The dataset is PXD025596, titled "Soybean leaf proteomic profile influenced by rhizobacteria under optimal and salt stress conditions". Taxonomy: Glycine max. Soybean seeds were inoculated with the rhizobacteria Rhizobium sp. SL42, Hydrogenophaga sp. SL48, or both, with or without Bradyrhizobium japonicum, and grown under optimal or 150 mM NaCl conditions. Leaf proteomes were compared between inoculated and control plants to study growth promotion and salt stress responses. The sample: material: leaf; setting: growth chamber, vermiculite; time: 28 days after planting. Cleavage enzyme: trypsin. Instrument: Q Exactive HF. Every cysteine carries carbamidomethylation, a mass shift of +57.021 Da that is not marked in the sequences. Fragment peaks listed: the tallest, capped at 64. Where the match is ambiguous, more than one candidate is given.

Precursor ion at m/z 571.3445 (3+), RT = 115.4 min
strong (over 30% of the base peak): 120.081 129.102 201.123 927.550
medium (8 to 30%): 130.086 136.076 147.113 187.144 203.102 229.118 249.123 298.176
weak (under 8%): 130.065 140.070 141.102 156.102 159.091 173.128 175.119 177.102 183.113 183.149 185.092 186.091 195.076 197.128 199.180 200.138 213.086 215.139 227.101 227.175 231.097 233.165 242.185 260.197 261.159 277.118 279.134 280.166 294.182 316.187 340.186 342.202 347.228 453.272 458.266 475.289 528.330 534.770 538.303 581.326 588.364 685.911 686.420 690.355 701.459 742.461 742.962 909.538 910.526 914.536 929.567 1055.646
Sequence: DILTTIKPELLQSLK
Estimated probability: 0.99
Next best: n/a
Modifications: none
Formula: C78H138N18O24
Calculated mass: 1711.0131 Da
Explained intensity: 66%
Bond coverage: 10 of 14
Precursor neutral mass: 1711.012 Da
Ion assignments: y1 (147.113) | y2 (260.197) | y3 (347.228) | y4 (475.289) | y5 (588.364) | y6 (701.459) | y8 (927.550) | y9 (1055.646) | y9 2+ (528.330) | y12 2+ (685.911) | y13 2+ (742.461) | b2 (229.118) | b3 (342.202) | y1-H2O (129.102) | y1-NH3 (130.086) | y2-H2O (242.185) | y4-NH3 (458.266) | y8-H2O (909.538) | y8-NH3 (910.526) | a2 (201.123) | int(TT-H2O) (185.092) | int(LT-CO) (187.144) | int(LT-H2O) (197.128) | int(IL-CO) (199.180) | int(TT) (203.102) | int(LT) (215.139) | int(PE) (227.101) | int(IL) (227.175) | int(LTT-H2O) (298.176) | int(LTT) (316.187) | int(PEL) (340.186) | int(PELL) (453.272) | int(PELLQ) (581.326) | y13 2+ isotope (742.962)